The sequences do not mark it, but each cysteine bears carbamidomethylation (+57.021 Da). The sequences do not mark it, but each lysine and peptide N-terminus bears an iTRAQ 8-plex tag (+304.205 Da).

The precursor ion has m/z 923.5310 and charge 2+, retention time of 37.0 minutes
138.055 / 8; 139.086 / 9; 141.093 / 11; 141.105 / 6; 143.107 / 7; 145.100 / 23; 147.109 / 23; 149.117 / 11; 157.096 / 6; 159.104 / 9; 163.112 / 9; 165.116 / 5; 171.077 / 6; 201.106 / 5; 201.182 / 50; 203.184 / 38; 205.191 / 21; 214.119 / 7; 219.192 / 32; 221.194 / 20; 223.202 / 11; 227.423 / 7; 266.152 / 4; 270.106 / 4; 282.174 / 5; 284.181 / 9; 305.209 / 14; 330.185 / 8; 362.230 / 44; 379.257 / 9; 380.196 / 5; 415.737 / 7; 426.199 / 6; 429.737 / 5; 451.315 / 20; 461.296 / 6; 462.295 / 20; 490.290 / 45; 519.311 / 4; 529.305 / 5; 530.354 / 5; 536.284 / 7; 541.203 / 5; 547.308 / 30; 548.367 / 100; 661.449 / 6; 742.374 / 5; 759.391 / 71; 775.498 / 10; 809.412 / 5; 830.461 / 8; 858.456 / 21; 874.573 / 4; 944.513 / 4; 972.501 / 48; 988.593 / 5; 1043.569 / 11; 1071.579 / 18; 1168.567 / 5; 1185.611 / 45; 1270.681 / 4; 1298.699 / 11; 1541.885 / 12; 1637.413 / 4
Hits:
* GQGPDVNVNLPK (0.99)
Chemical formula: C67[13C]14H136N22[15N]2O24; Precursor error: -5.2 ppm; Intensity explained: 58%; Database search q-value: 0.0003; Species: Capra hircus; Precursor neutral mass: 1845.047 Da
Peak identities:
VN internal 214.12
GPD internal 270.11
intact tag 305.21
b1+ 362.23
PDVN internal 426.20
y1+ 451.32
a2+ 462.30
b2+ 490.29
a3+ 519.31
b3-H2O+ 529.31
y2-H2O+ 530.35
b3+ 547.31
y2+ 548.37
y3+ 661.45
b5-NH3+ 742.37
b5+ 759.39
y4+ 775.50
a6+ 830.46
b6+ 858.46
y5+ 874.57
b7+ 972.50
y6+ 988.59
a8+ 1043.57
b8+ 1071.58
b9-NH3+ 1168.57
b9+ 1185.61
b10+ 1298.70

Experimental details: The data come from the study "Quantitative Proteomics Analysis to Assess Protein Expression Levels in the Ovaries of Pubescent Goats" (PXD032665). The analysed material came from Capra hircus. Experimental condition: strain: Anhui white goat; material: ovary; itraq mix: prepubertal and pubertal ovaries. Digest: trypsin. Measured on Q Exactive HF.